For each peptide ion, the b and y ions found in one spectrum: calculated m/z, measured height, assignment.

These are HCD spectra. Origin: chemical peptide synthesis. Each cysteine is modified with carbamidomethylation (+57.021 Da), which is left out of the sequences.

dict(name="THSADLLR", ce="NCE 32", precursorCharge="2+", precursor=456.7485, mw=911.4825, mz_values=np.array([175.1190, 239.1139, 288.2030, 326.1459, 401.2871, 406.2247, 512.2100, 516.3140, 587.3511, 625.2940, 674.3832, 738.3781, 811.4421]), intensity_values=np.array([230, 559, 303, 47, 191, 273, 19, 49, 179, 14, 1000, 3, 15]), assignment=["y(1)", "b(2)", "y(2)", "b(3)", "y(3)", "y(7)²⁺", "b(5)", "y(4)", "y(5)", "b(6)", "y(6)", "b(7)", "y(7)"])

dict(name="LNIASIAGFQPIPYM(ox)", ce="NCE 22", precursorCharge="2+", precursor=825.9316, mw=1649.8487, mz_values=np.array([166.0532, 228.1343, 329.1166, 341.2183, 412.2554, 426.1693, 499.2875, 612.3715, 636.3062, 683.4086, 764.3647, 887.4985, 968.4546, 1015.5571, 1039.4917, 1225.6940]), intensity_values=np.array([120, 39, 29, 54, 26, 1000, 22, 28, 147, 23, 76, 53, 38, 66, 27, 77]), assignment=["y(1)", "b(2)", "y(2)", "b(3)", "b(4)", "y(3)", "b(5)", "b(6)", "y(5)", "b(7)", "y(6)", "b(9)", "y(8)", "b(10)", "y(9)", "b(12)"])

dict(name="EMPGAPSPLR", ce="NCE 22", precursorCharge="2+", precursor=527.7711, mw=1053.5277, mz_values=np.array([175.1190, 261.0904, 320.6925, 358.1431, 385.2558, 397.7296, 415.1646, 463.2498, 472.2878, 486.2017, 569.3406, 640.3777, 697.3992, 794.4519, 925.4924]), intensity_values=np.array([11, 50, 4, 1, 5, 1000, 2, 10, 4, 20, 146, 8, 19, 103, 4]), assignment=["y(1)", "b(2)", "y(6)²⁺", "b(3)", "y(3)", "y(8)²⁺", "b(4)", "y(9)²⁺", "y(4)", "b(5)", "y(5)", "y(6)", "y(7)", "y(8)", "y(9)"])

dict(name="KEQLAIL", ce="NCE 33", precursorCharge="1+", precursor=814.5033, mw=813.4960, mz_values=np.array([132.1019, 245.1860, 258.1448, 386.2034, 499.2875, 570.3246, 683.4086]), intensity_values=np.array([154, 396, 331, 832, 566, 1000, 255]), assignment=["y(1)", "y(2)", "b(2)", "b(3)", "b(4)", "b(5)", "b(6)"])

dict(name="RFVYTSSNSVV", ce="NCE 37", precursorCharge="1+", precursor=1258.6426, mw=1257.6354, mz_values=np.array([304.1768, 403.2452, 566.3085, 667.3562, 693.3414, 841.4203, 955.4632, 955.4731, 1042.4952, 1141.5636]), intensity_values=np.array([913, 952, 447, 469, 528, 636, 812, 812, 761, 1000]), assignment=["b(2)", "b(3)", "b(4)", "b(5)", "y(7)", "b(7)", "b(8)", "y(9)", "b(9)", "b(10)"])

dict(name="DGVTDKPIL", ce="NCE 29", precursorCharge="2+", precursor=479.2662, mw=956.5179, mz_values=np.array([132.1019, 173.0557, 245.1860, 272.1241, 342.2387, 343.7078, 357.1768, 373.1718, 393.2420, 470.3337, 488.1987, 585.3607, 616.2937, 686.4083, 713.3464, 785.4767, 826.4305, 842.4982]), intensity_values=np.array([341, 186, 47, 259, 437, 33, 30, 85, 33, 128, 24, 217, 58, 1000, 64, 40, 150, 6]), assignment=["y(1)", "b(2)", "y(2)", "b(3)", "y(3)", "y(6)²⁺", "b(7)²⁺", "b(4)", "y(7)²⁺", "y(4)", "b(5)", "y(5)", "b(6)", "y(6)", "b(7)", "y(7)", "b(8)", "y(8)"])